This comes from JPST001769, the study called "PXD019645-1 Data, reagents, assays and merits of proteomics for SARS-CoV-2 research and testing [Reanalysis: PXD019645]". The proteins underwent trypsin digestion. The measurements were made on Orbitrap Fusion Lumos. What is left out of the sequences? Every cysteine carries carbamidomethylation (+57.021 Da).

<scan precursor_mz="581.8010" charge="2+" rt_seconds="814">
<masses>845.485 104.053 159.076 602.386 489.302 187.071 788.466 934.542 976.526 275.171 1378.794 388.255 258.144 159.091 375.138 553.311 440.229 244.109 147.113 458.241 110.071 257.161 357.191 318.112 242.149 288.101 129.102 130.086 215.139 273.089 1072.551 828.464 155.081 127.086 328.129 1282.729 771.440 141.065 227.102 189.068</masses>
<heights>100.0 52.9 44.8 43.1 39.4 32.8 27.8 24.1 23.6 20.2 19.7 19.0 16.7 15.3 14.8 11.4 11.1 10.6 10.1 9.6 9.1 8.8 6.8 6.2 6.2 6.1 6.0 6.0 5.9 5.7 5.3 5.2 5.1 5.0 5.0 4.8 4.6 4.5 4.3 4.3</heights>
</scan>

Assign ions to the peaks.
ion	m/z
y1 +K	147.113
y2 +Q	275.171
y3 +L	388.255
y4 +T	489.302
y5 +L	602.386
y6 +W	788.466
y7 +G	845.485
y8 +M	976.526
b2 +DA	187.071
b3 +M	318.112
y1-H2O	129.102
y1-NH3	130.086
y2-H2O	257.161
y2-NH3	258.144
y6-NH3	771.440
y7-NH3	828.464
a2	159.076
internal MG	189.068
internal LT	215.139
internal LQ	242.149
internal GW	244.109
internal GWL	357.191
internal GWLT	458.241
immonium M	104.053
immonium W	159.091

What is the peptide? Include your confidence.
- DAMGWLTLQK (confident, 99%)

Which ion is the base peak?
At m/z 845.485: y7, corresponding to the last 7 residues (GWLTLQK), charge 1+.